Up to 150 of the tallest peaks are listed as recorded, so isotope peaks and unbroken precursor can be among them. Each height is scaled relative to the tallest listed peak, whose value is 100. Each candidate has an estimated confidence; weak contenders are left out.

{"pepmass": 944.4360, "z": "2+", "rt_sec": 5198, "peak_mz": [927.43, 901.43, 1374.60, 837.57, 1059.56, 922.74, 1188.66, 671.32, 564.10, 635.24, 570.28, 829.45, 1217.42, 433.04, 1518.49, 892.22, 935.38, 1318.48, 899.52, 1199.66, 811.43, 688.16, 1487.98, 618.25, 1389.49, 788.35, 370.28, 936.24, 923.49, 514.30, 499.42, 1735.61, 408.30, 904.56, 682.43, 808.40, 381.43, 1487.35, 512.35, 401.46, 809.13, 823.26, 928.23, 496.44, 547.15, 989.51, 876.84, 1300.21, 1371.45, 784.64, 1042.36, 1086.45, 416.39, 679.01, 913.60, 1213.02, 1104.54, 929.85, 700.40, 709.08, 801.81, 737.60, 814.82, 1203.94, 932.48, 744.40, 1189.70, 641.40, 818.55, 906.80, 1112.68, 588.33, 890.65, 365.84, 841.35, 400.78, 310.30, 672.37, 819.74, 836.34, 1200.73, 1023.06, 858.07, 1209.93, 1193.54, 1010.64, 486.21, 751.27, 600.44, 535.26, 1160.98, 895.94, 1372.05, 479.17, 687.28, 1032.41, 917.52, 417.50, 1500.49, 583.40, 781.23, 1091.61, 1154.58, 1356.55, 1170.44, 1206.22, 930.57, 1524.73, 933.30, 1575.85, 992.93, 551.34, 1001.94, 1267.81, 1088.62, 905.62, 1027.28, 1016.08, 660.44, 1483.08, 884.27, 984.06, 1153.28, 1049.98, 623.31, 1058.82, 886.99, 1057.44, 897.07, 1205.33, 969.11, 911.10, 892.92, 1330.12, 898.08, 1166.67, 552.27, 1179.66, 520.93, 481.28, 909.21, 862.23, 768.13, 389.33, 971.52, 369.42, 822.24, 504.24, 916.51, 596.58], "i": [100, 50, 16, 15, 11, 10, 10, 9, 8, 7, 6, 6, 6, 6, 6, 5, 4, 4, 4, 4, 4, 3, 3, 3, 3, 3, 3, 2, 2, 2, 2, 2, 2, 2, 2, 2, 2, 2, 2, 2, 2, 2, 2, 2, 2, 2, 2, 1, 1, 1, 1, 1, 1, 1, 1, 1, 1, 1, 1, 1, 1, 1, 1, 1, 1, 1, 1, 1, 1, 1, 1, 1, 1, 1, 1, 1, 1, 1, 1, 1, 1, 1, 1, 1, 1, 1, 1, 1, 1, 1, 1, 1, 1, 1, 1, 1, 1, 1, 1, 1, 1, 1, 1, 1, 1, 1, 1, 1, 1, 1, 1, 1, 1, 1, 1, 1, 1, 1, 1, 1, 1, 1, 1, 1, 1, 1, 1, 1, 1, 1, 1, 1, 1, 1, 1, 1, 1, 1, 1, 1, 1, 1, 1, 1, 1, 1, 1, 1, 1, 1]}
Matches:
1. TLWLWEC(+57.02)DITAEGC(+57.02)K(+6.02) (0.99)
Mods: carbamidomethylation on C7, carbamidomethylation on C14 and a heavy SILAC label on K15 | Calculated mass: 1886.8638 Da | Error: -3.4 ppm | Cleavages seen: 10 of 14 | Source protein: Ribonuclease inhibitor (Rnh1, Q91VI7) | Residues: 255-269 | Taxon: Mus musculus
Annotated peaks: 370.28 -> y(3)+, 499.42 -> y(4)+, 570.28 -> y(5)+, 671.32 -> y(6)+, 899.52 -> y(8)+, 1059.56 -> y(9)+, 1188.66 -> y(10)+, 1374.60 -> y(11)+, 688.16 -> y(11)++, 837.57 -> y(13)++, 514.30 -> b(4)+, 829.45 -> b(6)+, 1217.42 -> b(9)+, 1318.48 -> b(10)+, 1389.49 -> b(11)+, 1518.49 -> b(12)+, 1735.61 -> b(14)+, 682.43 -> b(5)-H2O+, 811.43 -> b(6)-H2O+, 1199.66 -> b(9)-H2O+, 935.38 -> p-H2O++, 672.37 -> y(6)+ 13C, 1189.70 -> y(10)+ 13C, 1200.73 -> b(9)-H2O+ 13C

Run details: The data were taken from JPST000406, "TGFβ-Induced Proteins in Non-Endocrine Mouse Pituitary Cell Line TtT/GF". Origin (species): Mus musculus. Experimental condition: strain: TtT/GF; material: cultured cells; silac mix: vehicle (light) and TGFβ (heavy); fraction: fraction 3. Proteins were digested with trypsin. Source instrument: LTQ Orbitrap. The fragment scans are low resolution (about ±0.5 m/z).